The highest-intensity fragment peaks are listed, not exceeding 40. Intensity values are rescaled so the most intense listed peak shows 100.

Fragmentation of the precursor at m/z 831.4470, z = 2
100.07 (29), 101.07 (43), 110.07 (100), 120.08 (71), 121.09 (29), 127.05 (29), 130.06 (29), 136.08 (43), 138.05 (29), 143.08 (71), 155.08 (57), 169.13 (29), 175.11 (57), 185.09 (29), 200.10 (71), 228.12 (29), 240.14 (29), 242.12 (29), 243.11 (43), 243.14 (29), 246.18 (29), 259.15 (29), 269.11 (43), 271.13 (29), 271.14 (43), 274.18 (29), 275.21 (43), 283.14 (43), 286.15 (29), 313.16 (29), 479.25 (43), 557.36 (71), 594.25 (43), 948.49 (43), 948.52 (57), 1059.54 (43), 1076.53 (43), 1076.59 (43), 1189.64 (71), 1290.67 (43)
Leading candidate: AAGATTIQFDEPTLVK 0.99
Elemental formula: C74H120N18O25
Precursor mass error: +7.4 ppm
Intensity explained: 35%
Backbone bonds with an ion: 8 of 15
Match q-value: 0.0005
Residues whose order the peaks leave open: I7-Q8, F9-E11, P12-L14, V15-K16
Marked peaks:
imm(F) 120.08
b2 143.08
b3 200.10
y5 557.36
y10 1189.64
imm(Q) 101.07
b4 271.14
y8 948.49
y9-NH3 1059.54
y11 1290.67
y2 246.18

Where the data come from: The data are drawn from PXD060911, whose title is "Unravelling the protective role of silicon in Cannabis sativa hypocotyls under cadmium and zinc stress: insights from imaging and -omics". The sample was taken from Cannabis sativa. The sample: material: hypocotyl; treatment: cadmium + silicon. Protease used: trypsin. Acquisition details: instrument TripleTOF 6600, fragmentation CID.